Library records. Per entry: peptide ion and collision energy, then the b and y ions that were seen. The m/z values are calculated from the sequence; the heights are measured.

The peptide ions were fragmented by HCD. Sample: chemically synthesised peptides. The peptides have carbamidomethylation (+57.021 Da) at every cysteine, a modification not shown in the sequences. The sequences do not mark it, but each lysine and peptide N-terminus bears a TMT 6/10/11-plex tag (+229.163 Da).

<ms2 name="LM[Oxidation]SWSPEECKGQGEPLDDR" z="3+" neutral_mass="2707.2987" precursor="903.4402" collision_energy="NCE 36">
<mz>175.119 290.146 343.254 405.173 490.290 577.322 615.310 672.359 744.352 752.375 763.401 801.374 816.896 850.433 861.933 890.444 929.432 929.944 954.473 973.460 986.454 1047.505 1066.499 1076.528 1110.016 1205.571 1210.087 1267.601 1343.712</mz>
<intensity>51 100 20 5 5 4 36 4 2 9 4 7 7 7 2 2 5 18 4 9 11 9 7 2 7 2 9 5 2</intensity>
<assignment>"y1" "y2" "b1" "y3" "b2" "b3" "y5" "y10²⁺" "y6" "y11²⁺" "b4" "y7" "y12²⁺" "b5" "b10²⁺" "b11²⁺" "y8" "y14²⁺" "b12²⁺" "y15²⁺" "y9" "b14²⁺" "y16²⁺" "b7" "y17²⁺" "b8" "b17²⁺" "b18²⁺" "y10"</assignment>
</ms2>

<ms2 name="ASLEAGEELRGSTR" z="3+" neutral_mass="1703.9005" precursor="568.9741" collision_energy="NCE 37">
<mz>175.119 276.167 288.664 301.207 345.206 363.199 388.239 409.728 420.220 474.249 501.323 502.760 538.278 602.799 630.366 643.351 659.341 671.862 689.405 701.403 702.857 715.378 758.425 765.902 818.448 887.467 1004.512 1016.510 1075.549 1129.594</mz>
<intensity>45 5 4 16 100 4 24 36 40 2 40 5 66 7 68 7 6 1 2 19 21 5 23 16 1 18 1 16 1 1</intensity>
<assignment>"y1" "y2" "y5²⁺" "b1" "y6²⁺" "y3" "b2" "y7²⁺" "y4" "y8²⁺" "b3" "y9²⁺" "y10²⁺" "y11²⁺" "b4" "b10²⁺" "y12²⁺" "b11²⁺" "y6" "b5" "y13²⁺" "b12²⁺" "b6" "b13²⁺" "y7" "b7" "y9" "b8" "y10" "b9"</assignment>
</ms2>

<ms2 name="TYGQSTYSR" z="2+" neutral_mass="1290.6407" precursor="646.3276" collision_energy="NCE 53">
<mz>175.119 262.151 331.218 425.214 494.281 526.262 551.303 613.294 679.361 766.393 798.374 867.441 961.437</mz>
<intensity>100 18 75 12 40 6 50 5 30 12 5 1 2</intensity>
<assignment>"y1" "y2" "b1" "y3" "b2" "y4" "b3" "y5" "b4" "b5" "y7" "b6" "y8"</assignment>
</ms2>

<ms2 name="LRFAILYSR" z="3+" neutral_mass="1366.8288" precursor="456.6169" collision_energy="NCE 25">
<mz>175.119 250.181 262.151 269.653 323.716 326.195 343.254 359.234 415.776 425.214 472.318 538.298 553.850 597.366 651.382 722.420 830.545 869.488 943.629</mz>
<intensity>51 59 10 13 9 4 24 22 21 72 57 100 75 89 35 21 4 25 8</intensity>
<assignment>"y1" "b2²⁺" "y2" "y4²⁺" "b3²⁺" "y5²⁺" "b1" "b4²⁺" "b5²⁺" "y3" "b6²⁺" "y4" "b7²⁺" "b8²⁺" "y5" "y6" "b5" "y7" "b6"</assignment>
</ms2>

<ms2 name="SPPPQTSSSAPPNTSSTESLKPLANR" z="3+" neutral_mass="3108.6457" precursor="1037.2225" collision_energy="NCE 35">
<mz>175.119 289.162 317.202 360.199 414.255 464.301 511.308 520.843 564.359 570.336 628.880 722.920 736.419 766.436 816.960 837.467 873.981 922.507 924.499 927.594 971.034 1006.552 1011.531 1040.678 1050.068 1093.584 1098.563 1127.710 1137.100 1169.600 1256.752 1300.180 1319.192 1348.706 1357.800 1397.233 1444.832 1477.748 1531.864 1632.912 1746.955 1844.007 1941.060</mz>
<intensity>18 5 65 6 9 3 3 3 13 54 3 2 22 4 4 8 5 22 5 11 100 12 5 6 5 4 15 19 5 34 10 8 3 7 8 9 11 7 12 5 6 15 16</intensity>
<assignment>"y1" "y2" "b1" "y3" "b2" "y6²⁺" "b3" "y7²⁺" "y8²⁺" "y5" "y9²⁺" "y11²⁺" "b5" "y12²⁺" "y13²⁺" "b6" "y14²⁺" "y15²⁺" "b7" "y6" "y16²⁺" "y17²⁺" "b8" "y7" "y18²⁺" "y19²⁺" "b9" "y8" "y20²⁺" "b10" "y9" "y23²⁺" "b22²⁺" "y24²⁺" "y10" "y25²⁺" "y11" "b13" "y12" "y13" "y14" "y15" "y16"</assignment>
</ms2>

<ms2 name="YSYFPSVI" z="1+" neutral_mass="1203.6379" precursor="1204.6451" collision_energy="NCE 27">
<mz>393.234 415.255 480.266 562.324 643.329 790.397 887.450 974.482 1073.551</mz>
<intensity>11 5 11 3 37 100 3 8 19</intensity>
<assignment>"b1" "y4" "b2" "y5" "b3" "b4" "b5" "b6" "b7"</assignment>
</ms2>

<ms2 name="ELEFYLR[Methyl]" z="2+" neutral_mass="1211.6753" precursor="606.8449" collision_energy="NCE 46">
<mz>189.135 302.219 359.213 465.282 472.297 601.339 612.350 741.393 748.408 854.477 911.471</mz>
<intensity>90 5 57 3 34 100 10 2 27 4 3</intensity>
<assignment>"y1" "y2" "b1" "y3" "b2" "b3" "y4" "y5" "b4" "y6" "b5"</assignment>
</ms2>

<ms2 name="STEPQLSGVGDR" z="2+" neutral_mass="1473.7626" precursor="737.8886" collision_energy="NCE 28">
<mz>175.119 317.202 347.167 418.250 446.236 503.257 547.292 590.289 644.345 703.373 772.404 885.488 928.485 972.520 1029.541 1057.527 1128.610 1158.575 1300.658</mz>
<intensity>84 24 7 17 4 12 100 10 3 6 18 13 76 11 10 9 9 14 36</intensity>
<assignment>"y1" "b1" "y3" "b2" "y4" "y5" "b3" "y6" "b4" "y7" "b5" "b6" "y9" "b7" "b8" "y10" "b9" "y11" "b11"</assignment>
</ms2>

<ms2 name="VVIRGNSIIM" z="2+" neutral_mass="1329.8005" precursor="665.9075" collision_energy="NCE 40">
<mz>150.058 263.142 329.239 377.760 428.307 434.782 452.258 478.298 534.840 541.391 591.382 790.424 868.557 903.508 955.589 1002.576 1068.673</mz>
<intensity>19 26 40 6 50 15 2 100 52 49 20 5 4 9 11 24 8</intensity>
<assignment>"y1" "y2" "b1" "b5²⁺" "b2" "b6²⁺" "y8²⁺" "b7²⁺" "b8²⁺" "b3" "b9²⁺" "y7" "b6" "y8" "b7" "y9" "b8"</assignment>
</ms2>

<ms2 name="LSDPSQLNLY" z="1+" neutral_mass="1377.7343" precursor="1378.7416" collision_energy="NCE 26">
<mz>343.254 430.286 545.313 642.366 729.398 834.436 857.457 949.463 970.541 1036.495 1084.584 1197.668</mz>
<intensity>5 5 100 2 8 16 23 2 33 2 32 48</intensity>
<assignment>"b1" "b2" "b3" "b4" "b5" "y7" "b6" "y8" "b7" "y9" "b8" "b9"</assignment>
</ms2>